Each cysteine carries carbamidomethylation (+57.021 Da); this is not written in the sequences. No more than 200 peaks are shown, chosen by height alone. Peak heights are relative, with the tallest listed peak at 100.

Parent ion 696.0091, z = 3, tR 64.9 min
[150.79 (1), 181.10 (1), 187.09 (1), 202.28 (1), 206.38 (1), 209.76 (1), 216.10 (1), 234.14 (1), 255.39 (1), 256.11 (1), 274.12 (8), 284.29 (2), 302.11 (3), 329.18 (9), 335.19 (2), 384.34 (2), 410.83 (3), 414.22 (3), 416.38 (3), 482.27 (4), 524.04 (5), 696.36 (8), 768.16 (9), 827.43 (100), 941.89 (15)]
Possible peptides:
- DWSQLLAQTTDPTFFTSK (strong)
Precursor error: -0.0 ppm | Organism: Clavibacter nebraskensis | Residues the ladder does not order: D1-W2, S3-D11, P12-F14, S17-K18
Peak identities:
mz,ion
234.14,y2
335.19,y3
482.27,y4
827.43,y7
414.22,y7^2
302.11,b2
274.12,a2
216.10,int(SQ)
329.18,int(SQL)

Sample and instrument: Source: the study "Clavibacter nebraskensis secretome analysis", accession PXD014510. Sample organism: Clavibacter nebraskensis NCPPB 2581. Sample details: material: bacterial secretome; strain: DOAB232 (weakly aggressive); medium: tomato xylem sap (non-host). The protease here was trypsin. The mass spectrometer used for acquisition was Q Exactive.